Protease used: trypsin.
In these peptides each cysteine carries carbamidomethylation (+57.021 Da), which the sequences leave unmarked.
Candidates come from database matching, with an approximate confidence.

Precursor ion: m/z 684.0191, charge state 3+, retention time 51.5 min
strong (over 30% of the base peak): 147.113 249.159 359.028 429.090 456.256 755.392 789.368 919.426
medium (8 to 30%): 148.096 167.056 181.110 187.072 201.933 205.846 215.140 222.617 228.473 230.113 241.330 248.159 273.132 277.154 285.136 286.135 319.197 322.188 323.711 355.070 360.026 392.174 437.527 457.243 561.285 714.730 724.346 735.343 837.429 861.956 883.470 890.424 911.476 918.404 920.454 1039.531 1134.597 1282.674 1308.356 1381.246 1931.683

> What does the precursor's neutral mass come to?
Computed: 2049.035 Da. Method: (m/z − 1.00728) × 3.

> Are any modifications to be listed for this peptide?
No reportable modification.

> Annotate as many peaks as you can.
y1 +K at 147.11; y2 +T at 248.16; y3 +A at 319.20; y4 +H at 456.26; y8 at 883.47; b2 +YL at 277.15; b4 +FH at 561.29; b5 +Y at 724.35; b6 +L at 837.43; b8 +TT at 1039.53; b7-H2O at 920.45; a2 at 249.16; internal-AIH at 322.19

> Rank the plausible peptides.
YLFHYLTTQQDAIHATK (prob. 0.99)

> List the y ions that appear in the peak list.
y1, y2, y3, y4 and y8.

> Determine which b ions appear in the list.
b2, b4, b5, b6 and b8.

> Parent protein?
JHP726-like protein (hsdS4, Q8RTM1, Helicobacter pylori), residues 328 to 344 (other genes whose proteins hold it: 7).